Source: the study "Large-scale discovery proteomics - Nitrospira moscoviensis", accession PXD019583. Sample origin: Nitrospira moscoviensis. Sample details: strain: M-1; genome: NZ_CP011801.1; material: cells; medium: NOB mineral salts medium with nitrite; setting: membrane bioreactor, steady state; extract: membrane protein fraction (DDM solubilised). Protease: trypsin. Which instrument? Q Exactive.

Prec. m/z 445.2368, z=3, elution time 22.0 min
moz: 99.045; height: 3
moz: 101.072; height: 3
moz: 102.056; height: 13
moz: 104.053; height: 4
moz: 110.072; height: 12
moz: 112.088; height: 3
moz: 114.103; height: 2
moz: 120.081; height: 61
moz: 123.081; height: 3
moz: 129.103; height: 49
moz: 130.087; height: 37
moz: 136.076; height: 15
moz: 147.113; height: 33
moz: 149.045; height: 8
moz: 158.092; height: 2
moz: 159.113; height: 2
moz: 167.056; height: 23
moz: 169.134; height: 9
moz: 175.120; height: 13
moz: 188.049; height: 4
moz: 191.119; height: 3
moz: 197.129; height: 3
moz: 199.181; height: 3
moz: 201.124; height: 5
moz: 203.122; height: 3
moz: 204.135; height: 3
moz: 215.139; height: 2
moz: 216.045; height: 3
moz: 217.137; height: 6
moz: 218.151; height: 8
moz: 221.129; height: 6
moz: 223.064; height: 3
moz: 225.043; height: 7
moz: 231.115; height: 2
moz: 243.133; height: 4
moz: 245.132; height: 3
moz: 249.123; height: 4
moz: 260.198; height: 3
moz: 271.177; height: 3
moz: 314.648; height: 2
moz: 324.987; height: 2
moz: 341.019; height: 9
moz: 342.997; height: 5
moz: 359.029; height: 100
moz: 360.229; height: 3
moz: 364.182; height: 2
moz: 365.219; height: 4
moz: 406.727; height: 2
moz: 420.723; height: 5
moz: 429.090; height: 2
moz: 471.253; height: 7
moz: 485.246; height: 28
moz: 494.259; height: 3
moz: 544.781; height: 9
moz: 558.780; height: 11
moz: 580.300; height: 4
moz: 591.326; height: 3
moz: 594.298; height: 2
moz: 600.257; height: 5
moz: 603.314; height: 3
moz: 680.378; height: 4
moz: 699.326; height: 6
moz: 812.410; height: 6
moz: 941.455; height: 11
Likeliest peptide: M[+15.9949]NVRE[-18.0106]VLEFAK
Conf.: 0.85
PTMs: oxidation on M1 and dehydration on E5
Matched intensity: 44%
Cleavages seen: 6 of 10
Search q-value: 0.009
Protein match: Glutamine synthetase (glnA, A0A0K2G9R8)
Residues: 1-11
Order not shown by the fragments: M1-E5
Interpreted peaks: 147.113 y1 +K, 218.151 y2 +A, 365.219 y3 +F, 494.259 y4 +E, 314.648 b5²⁺, 364.182 b6²⁺ +V, 420.723 b7²⁺ +L, 485.246 b8²⁺ +E, 558.780 b9²⁺ +F, 594.298 b10²⁺ +A, 129.103 y1-H2O, 130.087 y1-NH3, 201.124 y2-NH3, 102.056 imm. E, 104.053 imm. M, 112.088 imm. R-NH3, 120.081 imm. F